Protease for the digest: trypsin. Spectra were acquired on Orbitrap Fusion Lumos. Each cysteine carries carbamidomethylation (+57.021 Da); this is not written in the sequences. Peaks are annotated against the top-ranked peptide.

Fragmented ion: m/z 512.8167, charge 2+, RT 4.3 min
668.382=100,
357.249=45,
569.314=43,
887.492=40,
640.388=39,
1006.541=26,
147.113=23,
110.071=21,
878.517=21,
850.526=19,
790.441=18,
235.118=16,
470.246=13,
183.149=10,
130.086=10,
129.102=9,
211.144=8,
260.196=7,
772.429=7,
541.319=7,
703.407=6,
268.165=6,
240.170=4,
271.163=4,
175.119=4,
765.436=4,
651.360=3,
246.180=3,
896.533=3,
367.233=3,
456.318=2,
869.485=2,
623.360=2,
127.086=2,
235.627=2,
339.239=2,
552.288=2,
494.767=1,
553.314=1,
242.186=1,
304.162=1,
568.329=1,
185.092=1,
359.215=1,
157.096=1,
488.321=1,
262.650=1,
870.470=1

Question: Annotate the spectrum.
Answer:
mz,ion
129.102,y1-18
130.086,y1-17
147.113,y1
183.149,int PL-28
211.144,int PL
235.627,b4^2+
242.186,y2-18
260.196,y2
339.239,y3-18
357.249,y3
456.318,y4
470.246,b4
541.319,a5
552.288,b5-17
569.314,b5
640.388,a6
651.360,b6-17
668.382,b6
765.436,b7
850.526,a8
878.517,b8

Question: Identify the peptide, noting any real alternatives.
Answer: {"RGQQVVPLK": "near certain"}